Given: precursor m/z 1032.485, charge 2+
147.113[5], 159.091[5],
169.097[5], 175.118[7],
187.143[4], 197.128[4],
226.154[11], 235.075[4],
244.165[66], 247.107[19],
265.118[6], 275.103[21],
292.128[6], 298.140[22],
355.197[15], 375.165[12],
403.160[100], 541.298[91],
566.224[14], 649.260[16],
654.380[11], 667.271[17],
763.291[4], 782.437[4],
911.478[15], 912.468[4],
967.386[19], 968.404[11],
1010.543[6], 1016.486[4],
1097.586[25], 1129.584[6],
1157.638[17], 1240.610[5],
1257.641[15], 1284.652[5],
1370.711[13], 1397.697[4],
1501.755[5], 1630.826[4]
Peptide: [Gln->pyro-Glu]-QYQYTNWSVEQLPAEPK
Estimated probability: 0.99
Formula: C95H134N22O30
Protein: Receptor-type tyrosine-protein phosphatase C (PTPRC, P08575)
Location: 1119-1135
Observed mass: 2062.955 Da
Identified fragments: 147.113 -> y1 | 159.091 -> imm. W | 169.097 -> int PA | 226.154 -> y2-H2O | 244.165 -> y2 | 247.107 -> a2 | 265.118 -> int YT | 275.103 -> b2 | 292.128 -> int YQ | 298.140 -> int PAE | 355.197 -> y3-H2O | 375.165 -> a3 | 403.160 -> b3 | 541.298 -> y5 | 566.224 -> b4 | 649.260 -> b5-H2O | 654.380 -> y6 | 667.271 -> b5 | 763.291 -> b6-H2O | 782.437 -> y7 | 911.478 -> y8 | 967.386 -> b7 | 1010.543 -> y9 | 1097.586 -> y10 | 1397.697 -> y12

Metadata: The sample material stems from Homo sapiens. The fragmentation method was HCD.